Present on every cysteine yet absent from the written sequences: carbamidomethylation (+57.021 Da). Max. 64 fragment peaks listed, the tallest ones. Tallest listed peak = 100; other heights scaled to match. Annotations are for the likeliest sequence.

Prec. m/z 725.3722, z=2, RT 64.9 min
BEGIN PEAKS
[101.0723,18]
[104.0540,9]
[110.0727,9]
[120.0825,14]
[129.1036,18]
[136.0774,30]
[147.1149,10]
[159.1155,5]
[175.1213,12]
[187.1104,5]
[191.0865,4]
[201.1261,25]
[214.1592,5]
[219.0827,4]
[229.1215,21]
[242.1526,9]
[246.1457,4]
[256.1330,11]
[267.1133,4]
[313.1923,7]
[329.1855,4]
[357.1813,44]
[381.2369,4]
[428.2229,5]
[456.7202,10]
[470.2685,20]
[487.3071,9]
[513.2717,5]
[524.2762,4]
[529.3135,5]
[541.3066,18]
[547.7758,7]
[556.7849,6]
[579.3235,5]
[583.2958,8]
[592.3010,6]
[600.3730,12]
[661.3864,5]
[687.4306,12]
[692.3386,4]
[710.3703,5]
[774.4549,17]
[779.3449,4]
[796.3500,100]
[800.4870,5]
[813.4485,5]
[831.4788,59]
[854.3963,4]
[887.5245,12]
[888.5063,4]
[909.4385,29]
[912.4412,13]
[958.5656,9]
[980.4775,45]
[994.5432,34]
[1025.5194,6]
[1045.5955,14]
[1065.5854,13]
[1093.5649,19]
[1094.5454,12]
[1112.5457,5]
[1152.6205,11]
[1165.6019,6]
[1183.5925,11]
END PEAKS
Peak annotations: 175.12: y1 +R, 796.35: y7, 909.44: y8 +L, 980.48: y9 +A, 1093.56: y10 +I, 229.12: b2 +DI, 357.18: b3 +Q, 470.27: b4 +I, 541.31: b5 +A, 524.28: b5-NH3, 201.13: a2, 329.19: a3, 214.16: internal-IQ-CO, 242.15: internal-IQ, 313.19: internal-QIA, 101.07: Imm-Q, 136.08: Imm-Y
Candidates:
1) DIQIALPSGCYGR (0.99)
Elemental formula: C62H100N18O20S
Calculated mass: 1448.7082 Da
Error: +14.9 ppm
Bonds covered: 6 of 12
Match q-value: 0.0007
Precursor neutral mass: 1448.730 Da
Peptide ends: one end was not made by the enzyme

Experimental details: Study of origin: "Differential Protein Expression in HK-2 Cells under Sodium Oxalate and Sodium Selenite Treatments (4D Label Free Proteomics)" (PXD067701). The sample is from Homo sapiens. Experimental condition: strain: HK-2; material: cells. Proteins were subjected to digestion with trypsin. Instrument: Q Exactive; fragmentation: HCD.